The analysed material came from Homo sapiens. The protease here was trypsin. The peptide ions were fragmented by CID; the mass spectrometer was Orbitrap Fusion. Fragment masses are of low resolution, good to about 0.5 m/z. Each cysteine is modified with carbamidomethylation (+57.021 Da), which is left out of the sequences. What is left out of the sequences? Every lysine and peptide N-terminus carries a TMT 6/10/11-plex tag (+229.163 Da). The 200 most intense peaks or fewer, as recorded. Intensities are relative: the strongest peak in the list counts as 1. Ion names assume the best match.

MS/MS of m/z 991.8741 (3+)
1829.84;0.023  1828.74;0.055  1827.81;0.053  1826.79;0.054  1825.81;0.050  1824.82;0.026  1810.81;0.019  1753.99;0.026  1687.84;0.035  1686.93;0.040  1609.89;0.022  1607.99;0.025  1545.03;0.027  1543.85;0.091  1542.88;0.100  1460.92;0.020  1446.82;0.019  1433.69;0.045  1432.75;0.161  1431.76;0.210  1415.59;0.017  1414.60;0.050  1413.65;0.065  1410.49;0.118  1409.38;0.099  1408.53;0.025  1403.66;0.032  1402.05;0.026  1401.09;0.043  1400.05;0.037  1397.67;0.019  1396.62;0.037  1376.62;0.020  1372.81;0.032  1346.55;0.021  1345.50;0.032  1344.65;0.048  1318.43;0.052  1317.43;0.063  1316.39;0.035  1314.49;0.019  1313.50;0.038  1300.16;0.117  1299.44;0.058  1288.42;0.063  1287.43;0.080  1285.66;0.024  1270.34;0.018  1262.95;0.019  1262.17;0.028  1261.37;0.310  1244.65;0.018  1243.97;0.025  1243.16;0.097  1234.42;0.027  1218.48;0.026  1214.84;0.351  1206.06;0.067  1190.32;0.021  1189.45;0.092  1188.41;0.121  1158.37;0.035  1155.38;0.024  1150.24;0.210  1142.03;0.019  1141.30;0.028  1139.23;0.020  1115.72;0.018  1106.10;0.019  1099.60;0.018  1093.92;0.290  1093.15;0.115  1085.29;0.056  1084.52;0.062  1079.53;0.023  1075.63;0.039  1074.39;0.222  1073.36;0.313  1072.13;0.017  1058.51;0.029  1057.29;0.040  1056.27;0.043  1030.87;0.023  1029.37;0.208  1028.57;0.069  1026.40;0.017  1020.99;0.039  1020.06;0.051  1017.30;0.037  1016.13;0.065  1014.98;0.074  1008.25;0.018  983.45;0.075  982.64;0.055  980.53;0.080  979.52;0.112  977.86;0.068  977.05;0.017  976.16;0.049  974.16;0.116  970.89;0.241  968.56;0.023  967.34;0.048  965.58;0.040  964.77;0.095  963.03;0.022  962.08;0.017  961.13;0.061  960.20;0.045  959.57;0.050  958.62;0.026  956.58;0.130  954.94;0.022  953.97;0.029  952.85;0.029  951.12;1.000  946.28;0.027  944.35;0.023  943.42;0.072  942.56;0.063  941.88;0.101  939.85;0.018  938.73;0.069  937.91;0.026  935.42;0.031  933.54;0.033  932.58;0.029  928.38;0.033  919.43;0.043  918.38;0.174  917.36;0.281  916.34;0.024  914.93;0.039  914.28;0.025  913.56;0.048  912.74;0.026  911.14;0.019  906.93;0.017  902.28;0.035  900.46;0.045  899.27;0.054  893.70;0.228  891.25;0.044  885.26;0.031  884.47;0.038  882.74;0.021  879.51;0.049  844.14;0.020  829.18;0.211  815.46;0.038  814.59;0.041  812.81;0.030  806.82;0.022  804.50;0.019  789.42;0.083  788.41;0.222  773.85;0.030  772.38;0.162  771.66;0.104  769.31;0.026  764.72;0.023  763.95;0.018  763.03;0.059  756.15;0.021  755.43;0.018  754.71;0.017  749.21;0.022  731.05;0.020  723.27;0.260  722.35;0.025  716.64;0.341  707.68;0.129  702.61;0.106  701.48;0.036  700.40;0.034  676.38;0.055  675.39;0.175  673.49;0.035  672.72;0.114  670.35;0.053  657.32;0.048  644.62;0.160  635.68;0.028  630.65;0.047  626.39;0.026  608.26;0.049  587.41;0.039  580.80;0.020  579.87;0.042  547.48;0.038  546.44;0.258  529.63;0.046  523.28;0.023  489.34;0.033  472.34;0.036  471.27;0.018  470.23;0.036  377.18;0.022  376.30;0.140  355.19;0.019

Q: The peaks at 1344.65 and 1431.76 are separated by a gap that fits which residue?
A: The gap is 87.11, which matches serine (S), residue mass 87.03.

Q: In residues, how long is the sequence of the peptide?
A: 21 residues long.

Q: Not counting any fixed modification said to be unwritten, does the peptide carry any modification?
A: None to report.

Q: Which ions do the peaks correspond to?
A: 376.30 y1; 489.34 y2; 546.44 y3; 675.39 y4; 788.41 y5; 917.36 y6; 1073.36 y8; 1188.41 y9; 723.27 y11++; 1542.88 y12; 772.38 y12++; 1686.93 y14; 700.40 b2; 814.59 b3; 644.62 b7++; 1344.65 b8; 1431.76 b9; 716.64 b9++; 829.18 b11++; 893.70 b12++; 951.12 b13++; 979.52 b14++; 1029.37 b15++; 1093.92 b16++; 1150.24 b17++; 1214.84 b18++; 1243.16 b19++; 1300.16 b20++; 941.88 b13-H2O++; 672.72 b8++ or a2; 377.18 y1 isotope; 547.48 y3 isotope; 676.38 y4 isotope; 789.42 y5 isotope; 918.38 y6 isotope; 1074.39 y8 isotope; 1189.45 y9 isotope; 1345.50 b8 isotope; 1432.75 b9 isotope; 1543.85 y12 isotope; 1687.84 y14 isotope

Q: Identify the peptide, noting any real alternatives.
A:
1. IKNENTEGSPQEDGVELEGLK [secure]

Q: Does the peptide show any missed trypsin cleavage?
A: 1 (after K2).

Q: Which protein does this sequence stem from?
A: DNA topoisomerase 2-alpha (TOP2A, P11388), residues 1239 to 1259.